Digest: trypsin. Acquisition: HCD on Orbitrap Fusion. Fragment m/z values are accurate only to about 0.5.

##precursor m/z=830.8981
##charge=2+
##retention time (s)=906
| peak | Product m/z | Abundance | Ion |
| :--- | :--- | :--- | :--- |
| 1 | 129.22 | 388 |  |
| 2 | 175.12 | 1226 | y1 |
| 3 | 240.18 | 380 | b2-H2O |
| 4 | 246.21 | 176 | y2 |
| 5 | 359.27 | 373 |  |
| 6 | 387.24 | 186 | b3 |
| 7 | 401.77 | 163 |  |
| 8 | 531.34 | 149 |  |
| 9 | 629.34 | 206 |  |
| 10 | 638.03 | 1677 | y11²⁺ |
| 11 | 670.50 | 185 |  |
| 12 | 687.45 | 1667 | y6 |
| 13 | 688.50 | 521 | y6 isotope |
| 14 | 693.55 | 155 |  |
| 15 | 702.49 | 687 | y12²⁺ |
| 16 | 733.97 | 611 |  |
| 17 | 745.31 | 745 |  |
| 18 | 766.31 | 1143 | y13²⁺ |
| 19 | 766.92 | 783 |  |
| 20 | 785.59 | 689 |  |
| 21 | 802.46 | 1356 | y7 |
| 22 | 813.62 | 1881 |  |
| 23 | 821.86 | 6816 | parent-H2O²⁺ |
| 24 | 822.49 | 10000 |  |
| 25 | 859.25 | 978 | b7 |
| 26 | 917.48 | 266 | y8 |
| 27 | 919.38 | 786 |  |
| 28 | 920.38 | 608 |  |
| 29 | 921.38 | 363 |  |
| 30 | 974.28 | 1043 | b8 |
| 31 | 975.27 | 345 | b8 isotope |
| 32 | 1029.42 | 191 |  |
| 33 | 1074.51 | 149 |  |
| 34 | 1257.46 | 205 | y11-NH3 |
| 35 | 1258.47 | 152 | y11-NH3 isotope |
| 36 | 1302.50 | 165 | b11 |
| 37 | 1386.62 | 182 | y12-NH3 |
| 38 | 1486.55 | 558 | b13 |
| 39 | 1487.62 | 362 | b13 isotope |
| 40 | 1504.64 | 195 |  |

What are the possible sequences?
- EKENNEDDATRLAR, confident